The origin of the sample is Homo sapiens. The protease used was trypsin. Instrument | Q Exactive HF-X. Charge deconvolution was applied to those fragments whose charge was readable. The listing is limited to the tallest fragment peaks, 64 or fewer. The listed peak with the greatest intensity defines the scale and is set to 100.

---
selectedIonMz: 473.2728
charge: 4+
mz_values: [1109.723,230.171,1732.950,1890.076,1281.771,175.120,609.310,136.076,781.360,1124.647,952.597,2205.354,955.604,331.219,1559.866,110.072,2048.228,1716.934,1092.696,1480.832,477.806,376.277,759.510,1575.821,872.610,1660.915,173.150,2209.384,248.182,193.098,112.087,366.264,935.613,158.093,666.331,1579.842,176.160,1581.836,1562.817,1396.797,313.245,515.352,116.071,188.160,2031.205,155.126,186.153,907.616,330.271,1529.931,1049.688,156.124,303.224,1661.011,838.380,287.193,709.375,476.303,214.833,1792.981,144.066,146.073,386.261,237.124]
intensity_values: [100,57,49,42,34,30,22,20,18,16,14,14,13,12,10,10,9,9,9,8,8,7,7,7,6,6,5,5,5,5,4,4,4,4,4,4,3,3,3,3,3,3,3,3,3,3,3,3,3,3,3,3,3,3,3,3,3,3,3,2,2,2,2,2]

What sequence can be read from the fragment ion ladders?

The uncharged mass of the precursor at m/z 473.2728 (4+) is 1889.062 Da.

y ladder as read from the C-terminus, with water plus a proton (19.018) as the base:
y1 175.120: +156.102 = R
y(n) 1109.723: +934.603 = an unresolved gap
y(n) 1281.771: +172.048 = maybe D + G; order not shown
y(n) 1396.797: +115.026 = D
y(n) 1559.866: +163.069 = Y
From the last y ion up to MH+: 330.20 = T with the terminal +229.16

b series read N-terminus first; origin at a proton (1.007):
b1 331.219: +330.212 = T with the terminal +229.16
b3 609.310: +278.091 = maybe D + Y, or F + M, or M + M(+15.99); order not shown
b4 666.331: +57.021 = G
b5 781.360: +115.029 = D
b6 838.380: +57.020 = G

From b 838.380, y 175.120 and the neutral mass: 877.58 = an unresolved gap

That gives [+229.1629]-TYDGDG{877.58}R; these steps do not settle the rest.

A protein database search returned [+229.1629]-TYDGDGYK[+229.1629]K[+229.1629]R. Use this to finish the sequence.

The gap of 877.58 is YK[+229.1629]K[+229.1629], calculated 877.579.
The peptide's calculated mass is 1889.062 Da.

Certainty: firm, 99%
Peaks accounted for:
1109.723: y_5
230.171: cleaved tag
1890.076: parent
1281.771: y_7
175.120: y_1
609.310: b_3
136.076: immonium Y
781.360: b_5
331.219: b_1
1559.866: y_9
1092.696: y_5-NH3
872.610: y_3-NH3
112.087: immonium R-NH3
935.613: int(GYK[+229.1629]K[+229.1629])
158.093: y_1-NH3
666.331: b_4
1396.797: y_8
515.352: y_2-NH3
303.224: a_1
838.380: b_6